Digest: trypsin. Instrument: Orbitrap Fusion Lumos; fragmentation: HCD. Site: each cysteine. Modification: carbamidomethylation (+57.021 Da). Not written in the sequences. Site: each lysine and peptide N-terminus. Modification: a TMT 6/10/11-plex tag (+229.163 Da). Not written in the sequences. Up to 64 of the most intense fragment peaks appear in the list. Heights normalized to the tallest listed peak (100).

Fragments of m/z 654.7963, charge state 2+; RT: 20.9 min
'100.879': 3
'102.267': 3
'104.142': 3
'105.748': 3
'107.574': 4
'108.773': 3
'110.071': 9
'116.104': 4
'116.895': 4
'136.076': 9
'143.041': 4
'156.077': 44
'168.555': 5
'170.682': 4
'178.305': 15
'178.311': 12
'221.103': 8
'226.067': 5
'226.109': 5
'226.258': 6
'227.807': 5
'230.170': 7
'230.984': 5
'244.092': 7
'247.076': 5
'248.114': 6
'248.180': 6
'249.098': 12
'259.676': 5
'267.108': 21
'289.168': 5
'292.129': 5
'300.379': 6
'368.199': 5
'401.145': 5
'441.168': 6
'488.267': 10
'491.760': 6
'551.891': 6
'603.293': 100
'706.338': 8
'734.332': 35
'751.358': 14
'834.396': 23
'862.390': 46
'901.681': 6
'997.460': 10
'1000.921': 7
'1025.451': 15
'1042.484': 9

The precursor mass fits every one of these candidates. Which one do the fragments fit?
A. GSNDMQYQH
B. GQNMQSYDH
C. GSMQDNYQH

A

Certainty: confident
Assigned peaks:
ion	m/z
y1	156.077
b3	488.267
b4	603.293
b5	734.332
b6	862.390
b7	1025.451
y2-NH3	267.108
a5	706.338
a6	834.396
a7	997.460
internal DM	247.076
internal QY	292.129
imm(H)	110.071
imm(Y)	136.076
intact tag	230.170